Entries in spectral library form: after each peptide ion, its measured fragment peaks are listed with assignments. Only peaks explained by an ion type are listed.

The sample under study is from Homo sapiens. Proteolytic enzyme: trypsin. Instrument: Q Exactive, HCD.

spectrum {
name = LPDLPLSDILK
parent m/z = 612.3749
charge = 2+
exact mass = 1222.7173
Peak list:
86.098 (999) immonium L/I
129.103 (112) y1-H2O
130.088 (91) y1-NH3
147.113 (142) y1
183.151 (178) a2
185.093 (65) int(PD-CO)
201.126 (76) int(LS)
211.145 (107) b2
213.089 (477) int(PD)
260.198 (66) y2
326.174 (477) b3
393.248 (50) y7(2+)
555.826 (303) y10(2+)
575.347 (47) y5
785.490 (741) y7
851.446 (61) b8
1013.604 (215) y9
1110.619 (95) y10
}
Est. probability: 0.99